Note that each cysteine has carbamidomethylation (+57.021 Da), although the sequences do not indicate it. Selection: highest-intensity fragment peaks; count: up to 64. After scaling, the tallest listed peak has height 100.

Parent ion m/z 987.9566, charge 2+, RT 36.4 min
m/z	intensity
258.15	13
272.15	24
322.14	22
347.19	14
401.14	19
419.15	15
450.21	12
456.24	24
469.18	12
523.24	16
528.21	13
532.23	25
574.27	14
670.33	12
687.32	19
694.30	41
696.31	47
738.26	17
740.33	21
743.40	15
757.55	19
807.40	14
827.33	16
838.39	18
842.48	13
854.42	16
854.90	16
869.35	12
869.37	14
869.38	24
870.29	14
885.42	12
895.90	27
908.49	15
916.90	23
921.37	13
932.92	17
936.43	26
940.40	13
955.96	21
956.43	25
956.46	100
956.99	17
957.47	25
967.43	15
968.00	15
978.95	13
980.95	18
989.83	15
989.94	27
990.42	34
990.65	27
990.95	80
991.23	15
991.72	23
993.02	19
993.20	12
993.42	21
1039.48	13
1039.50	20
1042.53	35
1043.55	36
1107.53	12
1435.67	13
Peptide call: IASEMAHEAVELTAAEM[Oxidation]R (0.90)
PTMs: oxidation on M17 | Formula: C81H135N23O30S2 | Calculated monoisotopic mass: 1973.9187 Da | Mass error: -10.1 ppm | Explained intensity: 21% | Bonds covered: 8 of 17 | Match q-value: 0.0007 | Precursor neutral mass: 1973.899 Da | Residues the ladder does not order: I1-A2, E4-H7, T13-R18
Peak annotations:
258.15	13	y_2-CH4SO
272.15	24	b_3
322.14	22	none
347.19	14	none
401.14	19	none
419.15	15	none
450.21	12	none
456.24	24	none
469.18	12	none
523.24	16	none
528.21	13	none
532.23	25	none
574.27	14	none
670.33	12	none
687.32	19	none
694.30	41	y_6
696.31	47	none
738.26	17	none
740.33	21	b_7
743.40	15	y_7-CH4SO
757.55	19	none
807.40	14	y_7
827.33	16	none
838.39	18	none
842.48	13	none
854.42	16	none
854.90	16	none
869.35	12	none
869.37	14	none
869.38	24	b_8
870.29	14	none
885.42	12	none
895.90	27	y_16++
908.49	15	none
916.90	23	none
921.37	13	none
932.92	17	none
936.43	26	y_8
940.40	13	b_9
955.96	21	precursor-CH4SO++
956.43	25	none
956.46	100	none
956.99	17	none
957.47	25	none
967.43	15	none
968.00	15	none
978.95	13	precursor-H2O++
980.95	18	none
989.83	15	none
989.94	27	none
990.42	34	none
990.65	27	none
990.95	80	none
991.23	15	none
991.72	23	none
993.02	19	none
993.20	12	none
993.42	21	none
1039.48	13	none
1039.50	20	b_10
1042.53	35	none
1043.55	36	none
1107.53	12	none
1435.67	13	b_14-H2O

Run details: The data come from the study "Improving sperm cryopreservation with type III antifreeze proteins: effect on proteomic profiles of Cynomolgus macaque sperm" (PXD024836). Proteins were cut into peptides with trypsin. Analysis was carried out on timsTOF Pro.